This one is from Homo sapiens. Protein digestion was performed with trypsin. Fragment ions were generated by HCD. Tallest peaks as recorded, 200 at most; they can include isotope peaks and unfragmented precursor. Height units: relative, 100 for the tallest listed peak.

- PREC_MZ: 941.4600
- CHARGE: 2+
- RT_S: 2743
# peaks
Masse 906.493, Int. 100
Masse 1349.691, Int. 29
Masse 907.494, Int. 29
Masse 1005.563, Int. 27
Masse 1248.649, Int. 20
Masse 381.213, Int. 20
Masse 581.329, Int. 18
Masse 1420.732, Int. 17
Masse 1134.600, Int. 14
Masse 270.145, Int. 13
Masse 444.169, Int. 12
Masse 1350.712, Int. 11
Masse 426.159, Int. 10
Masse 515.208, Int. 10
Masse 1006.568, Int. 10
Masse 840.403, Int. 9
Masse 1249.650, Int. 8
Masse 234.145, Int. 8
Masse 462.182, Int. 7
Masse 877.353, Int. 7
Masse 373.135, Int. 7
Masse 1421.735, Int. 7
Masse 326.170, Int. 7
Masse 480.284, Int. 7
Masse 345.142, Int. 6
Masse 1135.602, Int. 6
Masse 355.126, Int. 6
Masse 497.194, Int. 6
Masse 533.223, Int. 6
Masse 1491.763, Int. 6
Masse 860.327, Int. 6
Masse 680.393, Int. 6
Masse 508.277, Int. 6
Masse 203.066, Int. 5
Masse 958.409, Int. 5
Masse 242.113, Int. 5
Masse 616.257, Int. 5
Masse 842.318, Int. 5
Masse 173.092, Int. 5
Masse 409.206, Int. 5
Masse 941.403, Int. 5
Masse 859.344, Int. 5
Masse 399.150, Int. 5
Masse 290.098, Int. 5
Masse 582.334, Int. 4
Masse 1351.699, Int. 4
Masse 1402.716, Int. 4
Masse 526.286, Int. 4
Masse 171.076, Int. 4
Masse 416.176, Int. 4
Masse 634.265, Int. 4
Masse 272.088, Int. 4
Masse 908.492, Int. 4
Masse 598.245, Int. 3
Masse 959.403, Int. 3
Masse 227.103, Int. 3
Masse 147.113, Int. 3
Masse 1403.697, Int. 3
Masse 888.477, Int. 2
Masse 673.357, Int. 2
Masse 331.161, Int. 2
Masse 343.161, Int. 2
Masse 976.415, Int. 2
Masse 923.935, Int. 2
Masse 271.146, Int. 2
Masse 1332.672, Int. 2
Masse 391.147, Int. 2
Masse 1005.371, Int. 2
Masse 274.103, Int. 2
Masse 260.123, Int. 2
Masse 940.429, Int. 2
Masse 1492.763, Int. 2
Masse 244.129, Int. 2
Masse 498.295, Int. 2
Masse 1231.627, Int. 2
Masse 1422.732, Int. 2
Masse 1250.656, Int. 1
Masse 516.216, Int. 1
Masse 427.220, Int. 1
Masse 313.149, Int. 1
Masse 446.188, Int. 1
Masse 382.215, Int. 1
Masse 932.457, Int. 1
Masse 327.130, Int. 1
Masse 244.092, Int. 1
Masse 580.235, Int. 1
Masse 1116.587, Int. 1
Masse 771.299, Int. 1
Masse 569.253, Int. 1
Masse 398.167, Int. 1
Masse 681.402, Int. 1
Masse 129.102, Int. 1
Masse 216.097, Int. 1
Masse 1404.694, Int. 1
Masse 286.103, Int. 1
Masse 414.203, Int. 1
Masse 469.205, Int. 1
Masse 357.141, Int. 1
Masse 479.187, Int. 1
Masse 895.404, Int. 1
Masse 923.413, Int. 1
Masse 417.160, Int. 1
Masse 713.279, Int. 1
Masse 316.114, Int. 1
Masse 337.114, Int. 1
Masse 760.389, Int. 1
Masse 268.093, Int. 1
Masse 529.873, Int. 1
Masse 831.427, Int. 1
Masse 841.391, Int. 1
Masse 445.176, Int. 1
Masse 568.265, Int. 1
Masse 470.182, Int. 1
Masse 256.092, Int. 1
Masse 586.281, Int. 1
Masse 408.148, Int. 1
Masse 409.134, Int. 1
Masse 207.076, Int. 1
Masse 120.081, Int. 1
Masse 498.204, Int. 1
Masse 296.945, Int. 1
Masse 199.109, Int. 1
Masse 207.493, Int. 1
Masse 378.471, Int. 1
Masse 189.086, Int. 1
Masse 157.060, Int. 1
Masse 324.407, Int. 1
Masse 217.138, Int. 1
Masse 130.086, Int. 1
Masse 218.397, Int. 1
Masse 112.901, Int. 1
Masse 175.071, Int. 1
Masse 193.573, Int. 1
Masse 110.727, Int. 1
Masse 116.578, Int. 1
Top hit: SN[+0.9840]STAATNEVPEVTVFSK [very high, 99%]
Chemical formula: C80H128N20O32 | Monoisotopic mass: 1880.9004 Da | Error: +2.7 ppm | Explained intensity: 78% | Neutral mass: 1880.905 Da
Assignments: 147.11 y1, 234.15 y2, 381.21 y3, 480.28 y4, 581.33 y5, 680.39 y6, 906.49 y8, 1005.56 y9, 1134.60 y10, 1248.65 y11, 1349.69 y12, 1420.73 y13, 1491.76 y14, 203.07 b2, 290.10 b3, 391.15 b4, 462.18 b5, 533.22 b6, 634.27 b7, 877.35 b9, 976.42 b10, 129.10 y1-H2O, 130.09 y1-NH3, 888.48 y8-H2O, 1116.59 y10-H2O, 1231.63 y11-NH3, 1332.67 y12-NH3, 1402.72 y13-H2O, 1403.70 y13-NH3, 831.43 y16-H2O^2+, 272.09 b3-H2O, 373.14 b4-H2O, 444.17 b5-H2O, 515.21 b6-H2O, 616.26 b7-H2O, 859.34 b9-H2O, 860.33 b9-NH3, 958.41 b10-H2O, 175.07 a2, 932.46 p-H2O^2+, 171.08 internal ST-H2O, 173.09 internal TA, 189.09 internal ST, 199.11 internal PE-CO, 216.10 internal TN, 227.10 internal PE, 242.11 internal STA-H2O, 244.09 internal NE, 244.13 internal TAA, 260.12 internal STA, 326.17 internal EVP, 327.13 internal TNE-H2O, 331.16 internal STAA, 343.16 internal NEV, 345.14 internal TNE, 416.18 internal ATNE, 427.22 internal PEVT, 526.29 internal PEVTV, 673.36 internal PEVTVF, 120.08 Imm-F, 382.22 y3 M+1, 445.18 b5-H2O M+1, 516.22 b6-H2O M+1, 582.33 y5 M+1, 681.40 y6 M+1, 907.49 y8 M+1, 908.49 y8 M+2, 1006.57 y9 M+1, 1135.60 y10 M+1, 1249.65 y11 M+1, 1250.66 y11 M+2, 1404.69 y13-NH3 M+1, 1421.74 y13 M+1, 1422.73 y13 M+2, 1492.76 y14 M+1